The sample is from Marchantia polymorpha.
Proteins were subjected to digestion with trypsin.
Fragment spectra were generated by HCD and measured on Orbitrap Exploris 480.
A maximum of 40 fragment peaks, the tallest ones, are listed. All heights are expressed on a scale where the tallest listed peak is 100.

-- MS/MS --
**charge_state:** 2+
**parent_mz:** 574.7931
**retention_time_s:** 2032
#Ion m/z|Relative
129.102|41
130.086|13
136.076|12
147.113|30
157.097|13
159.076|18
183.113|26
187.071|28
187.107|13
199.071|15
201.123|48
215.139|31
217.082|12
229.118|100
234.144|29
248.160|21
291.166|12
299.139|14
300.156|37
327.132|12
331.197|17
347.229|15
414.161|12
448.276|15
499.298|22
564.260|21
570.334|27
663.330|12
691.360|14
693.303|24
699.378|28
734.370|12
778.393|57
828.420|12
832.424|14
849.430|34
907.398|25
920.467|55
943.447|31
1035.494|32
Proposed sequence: LDAASNETISK
Assignment confidence: 0.99
Mods: none
Theoretical neutral mass: 1147.5721 Da
Explained intensity: 59%
Neutral mass: 1147.572 Da
Interpreted peaks: 129.102 [y1-H2O], 130.086 [y1-NH3], 147.113 [y1], 159.076 [internal AS], 187.071 [internal DA], 201.123 [a2], 215.139 [internal TI], 229.118 [b2], 234.144 [y2], 300.156 [b3], 347.229 [y3], 448.276 [y4], 691.360 [y6], 778.393 [y7], 849.430 [y8], 920.467 [y9], 1035.494 [y10]